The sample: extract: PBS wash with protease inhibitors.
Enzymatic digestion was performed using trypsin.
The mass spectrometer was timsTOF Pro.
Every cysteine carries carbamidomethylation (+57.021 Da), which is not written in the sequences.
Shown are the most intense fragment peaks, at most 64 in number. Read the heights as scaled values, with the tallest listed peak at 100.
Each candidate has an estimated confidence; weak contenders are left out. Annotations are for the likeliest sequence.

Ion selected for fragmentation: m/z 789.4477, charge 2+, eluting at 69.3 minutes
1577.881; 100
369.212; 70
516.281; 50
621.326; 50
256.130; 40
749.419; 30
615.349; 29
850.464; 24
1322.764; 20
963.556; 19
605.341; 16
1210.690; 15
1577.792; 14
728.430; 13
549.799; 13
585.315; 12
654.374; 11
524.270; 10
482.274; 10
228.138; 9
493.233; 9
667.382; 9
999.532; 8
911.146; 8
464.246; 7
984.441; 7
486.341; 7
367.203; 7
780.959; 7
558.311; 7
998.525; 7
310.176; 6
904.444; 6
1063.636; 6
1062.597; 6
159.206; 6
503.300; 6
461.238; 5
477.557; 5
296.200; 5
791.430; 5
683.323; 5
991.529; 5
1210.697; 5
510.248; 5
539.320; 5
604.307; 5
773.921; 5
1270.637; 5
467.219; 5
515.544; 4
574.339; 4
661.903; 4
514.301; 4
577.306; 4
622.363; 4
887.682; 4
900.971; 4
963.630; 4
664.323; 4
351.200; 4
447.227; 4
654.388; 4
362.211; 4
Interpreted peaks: 228.138 a2 | 256.130 b2 | 310.176 y2 | 351.200 b3-H2O | 369.212 b3 | 482.274 y8++ | 516.281 b4 | 524.270 y4 | 604.307 y5-NH3 | 605.341 y10++ | 615.349 b5 | 621.326 y5 | 728.430 b6 | 749.419 y6 | 850.464 y7 | 963.556 y8 | 1322.764 y11 | 1577.881 precursor
Putative IDs:
1) (fo)-NILFVITKPDVYK, good
Chemical formula: C76H120N16O20; Intensity explained: 64%; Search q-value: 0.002; Residues whose order the peaks leave open: N1-I2, D10-V11, Y12-K13